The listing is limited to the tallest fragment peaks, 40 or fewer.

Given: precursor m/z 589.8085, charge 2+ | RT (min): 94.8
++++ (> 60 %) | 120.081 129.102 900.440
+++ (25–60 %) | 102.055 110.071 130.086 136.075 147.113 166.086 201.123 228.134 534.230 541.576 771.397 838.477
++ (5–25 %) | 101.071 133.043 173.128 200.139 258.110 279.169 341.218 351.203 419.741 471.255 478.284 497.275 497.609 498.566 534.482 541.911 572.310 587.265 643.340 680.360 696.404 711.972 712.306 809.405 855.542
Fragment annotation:
| m/z | ion |
|---|---|
| 166.086 | y1 |
| 279.169 | y2 |
| 471.255 | b4 |
| 643.340 | b6 |
| 771.397 | b7 |
| 900.440 | b8 |
| 101.071 | imm. Q |
| 102.055 | imm. E |
| 120.081 | imm. F |
Candidate: KDQVTAQEIF
ID confidence: 0.90
Modifications: none
Molecular formula: C52H83N13O18
Calculated monoisotopic mass: 1177.5979 Da
Precursor mass error: +3.9 ppm
Bonds covered: 5 of 9
Species: Homo sapiens
Specificity: one end was not made by the enzyme

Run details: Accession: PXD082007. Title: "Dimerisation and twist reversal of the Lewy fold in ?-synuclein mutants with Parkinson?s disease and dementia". The sample derives from Homo sapiens. Recorded for this sample: material: brain; extract: sarkosyl-insoluble fraction; method: label-free LC-MS/MS, Q Exactive Plus. Digestion was done with trypsin. For these spectra the fragmentation method was HCD.